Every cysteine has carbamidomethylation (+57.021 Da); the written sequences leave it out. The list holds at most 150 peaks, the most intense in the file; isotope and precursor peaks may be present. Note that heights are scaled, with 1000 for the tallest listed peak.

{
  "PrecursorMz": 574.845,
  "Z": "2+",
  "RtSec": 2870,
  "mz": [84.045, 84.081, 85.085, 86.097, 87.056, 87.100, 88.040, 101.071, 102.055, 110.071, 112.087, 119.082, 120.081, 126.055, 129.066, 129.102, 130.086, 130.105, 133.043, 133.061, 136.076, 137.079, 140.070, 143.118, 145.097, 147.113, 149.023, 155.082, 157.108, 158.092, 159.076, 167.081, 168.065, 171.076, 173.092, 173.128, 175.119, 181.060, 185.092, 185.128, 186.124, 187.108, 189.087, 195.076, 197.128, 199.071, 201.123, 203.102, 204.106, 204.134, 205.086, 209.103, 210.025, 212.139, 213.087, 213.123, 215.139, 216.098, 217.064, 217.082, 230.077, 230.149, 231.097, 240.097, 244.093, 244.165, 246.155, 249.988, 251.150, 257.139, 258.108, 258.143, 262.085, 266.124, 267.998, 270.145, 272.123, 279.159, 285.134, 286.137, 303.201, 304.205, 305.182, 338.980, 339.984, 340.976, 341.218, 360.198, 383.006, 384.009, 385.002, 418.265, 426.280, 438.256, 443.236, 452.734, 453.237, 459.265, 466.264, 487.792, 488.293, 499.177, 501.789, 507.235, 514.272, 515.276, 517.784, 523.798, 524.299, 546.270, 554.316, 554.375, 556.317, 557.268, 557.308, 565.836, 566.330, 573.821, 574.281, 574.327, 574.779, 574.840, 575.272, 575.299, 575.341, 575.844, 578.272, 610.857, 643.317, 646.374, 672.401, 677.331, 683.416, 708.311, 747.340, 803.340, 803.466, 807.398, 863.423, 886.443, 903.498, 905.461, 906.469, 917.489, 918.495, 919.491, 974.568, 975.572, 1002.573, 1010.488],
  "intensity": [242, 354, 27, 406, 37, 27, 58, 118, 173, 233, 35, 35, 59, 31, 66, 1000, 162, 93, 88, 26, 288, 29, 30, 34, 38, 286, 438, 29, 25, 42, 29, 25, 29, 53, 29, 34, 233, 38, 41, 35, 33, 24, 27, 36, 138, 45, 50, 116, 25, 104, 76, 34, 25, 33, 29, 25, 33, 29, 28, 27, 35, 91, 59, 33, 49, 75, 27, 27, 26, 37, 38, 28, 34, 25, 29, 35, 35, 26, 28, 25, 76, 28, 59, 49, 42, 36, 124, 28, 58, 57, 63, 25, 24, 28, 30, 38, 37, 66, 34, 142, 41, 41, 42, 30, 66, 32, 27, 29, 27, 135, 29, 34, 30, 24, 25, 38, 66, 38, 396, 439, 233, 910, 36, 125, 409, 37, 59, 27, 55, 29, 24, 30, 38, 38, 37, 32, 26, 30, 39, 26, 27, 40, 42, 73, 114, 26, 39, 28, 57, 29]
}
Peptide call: RGVLKEYGVK (good)
Theoretical neutral mass: 1147.6713 Da
Matched intensity: 41%
Bond coverage: 6 of 9
Neutral mass: 1147.675 Da
Stretches of unproven order: R1-L4
Interpreted peaks: 129.10 -> y1-H2O, 574.84 -> p(2+), 575.34 -> p(2+) M+1, 86.10 -> Imm-L/I, 84.08 -> Imm-K-NH3, 136.08 -> Imm-Y, 147.11 -> y1, 84.05 -> Imm-E-H2O, 102.06 -> Imm-E, 130.09 -> y1-NH3, 130.11 -> y1-H2O M+1, 303.20 -> y3, 566.33 -> p-NH3(2+), 1002.57 -> b9, 501.79 -> b9(2+), 974.57 -> y9-H2O, 565.84 -> p-H2O(2+), 683.42 -> b6, 575.84 -> p(2+) M+2, 112.09 -> Imm-R-NH3, 466.26 -> y4, 554.38 -> b5, 137.08 -> Imm-Y M+1, 304.21 -> y3 M+1, 975.57 -> y9-H2O M+1, 87.10 -> Imm-L/I M+1, 903.50 -> b8, 85.09 -> Imm-K-NH3 M+1, 426.28 -> b4

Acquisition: Sample: Homo sapiens. Experimental condition: material: liver tissue; extract: insoluble fraction (RIPA pellet re-extraction). Digestion: trypsin. The measurements used Q Exactive Plus as the mass spectrometer and HCD for fragmentation.